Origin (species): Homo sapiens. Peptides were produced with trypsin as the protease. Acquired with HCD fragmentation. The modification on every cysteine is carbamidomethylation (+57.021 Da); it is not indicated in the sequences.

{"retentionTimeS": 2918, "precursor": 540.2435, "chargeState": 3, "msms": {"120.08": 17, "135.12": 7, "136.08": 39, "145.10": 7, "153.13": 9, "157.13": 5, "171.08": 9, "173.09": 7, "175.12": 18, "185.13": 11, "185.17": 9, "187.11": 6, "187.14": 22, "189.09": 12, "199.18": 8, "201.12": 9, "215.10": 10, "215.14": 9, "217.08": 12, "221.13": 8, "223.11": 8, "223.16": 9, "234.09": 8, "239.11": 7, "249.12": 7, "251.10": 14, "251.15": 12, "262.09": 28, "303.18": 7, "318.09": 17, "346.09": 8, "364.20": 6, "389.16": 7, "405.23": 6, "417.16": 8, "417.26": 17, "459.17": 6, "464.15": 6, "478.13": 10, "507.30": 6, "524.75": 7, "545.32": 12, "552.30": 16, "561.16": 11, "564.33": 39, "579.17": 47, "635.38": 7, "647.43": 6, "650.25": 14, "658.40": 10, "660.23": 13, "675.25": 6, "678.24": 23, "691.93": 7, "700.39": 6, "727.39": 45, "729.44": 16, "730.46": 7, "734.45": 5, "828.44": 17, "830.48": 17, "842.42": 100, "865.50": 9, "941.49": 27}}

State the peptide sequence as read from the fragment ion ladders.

A precursor at m/z 540.2435 with charge 3+ means a neutral mass of 1617.709 Da.

The y series is read from the C-terminus and starts from water plus a proton (19.018):
y1 175.12: +156.10 = R
y(n) 417.26: +242.14 = maybe E + L/I, or K + N; order not shown
y(n) 564.33: +147.07 = F
y(n) 727.39: +163.06 = Y
y(n) 842.42: +115.03 = D
y(n) 941.49: +99.07 = V
Step from the final y ion to the whole peptide (MH+): 677.23 = an unassigned stretch

Starting from a proton (1.007), the b series reads from the N-terminus:
b2 262.09: +261.08 = maybe C(+57.02) + T, or M(+15.99) + N; order not shown
b4 464.15: +202.06 = maybe A + M, or D + S; order not shown
b5 579.17: +115.02 = D
b6 678.24: +99.07 = V

Reading, N- to C-terminus: <gap 261.08><gap 202.06>DVVDYF<gap 242.14>R (unresolved stretches are given as masses).

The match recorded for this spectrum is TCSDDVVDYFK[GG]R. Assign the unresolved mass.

Gap 261.08 -> TC[Carbamidomethyl] (261.078)
Gap 202.06 -> SD (202.059)
Gap 242.14 -> K[GG] (242.138)
The whole peptide comes to 1617.709 Da, against 1617.709 measured.

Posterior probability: 99%
Matched peaks: imm F = 120.08 | imm Y = 136.08 | y1 = 175.12 | int DV-CO = 187.11 | int DV = 215.10 | a2 = 234.09 | b2 = 262.09 | int SDD = 318.09 | y4++ = 364.20 | int SDDV = 417.16 | y2 = 417.26 | b4 = 464.15 | int CSDD = 478.13 | b5-H2O = 561.16 | y3 = 564.33 | b5 = 579.17 | a6 = 650.25 | b6-H2O = 660.23 | b6 = 678.24 | y4 = 727.39 | y5 = 842.42 | y6 = 941.49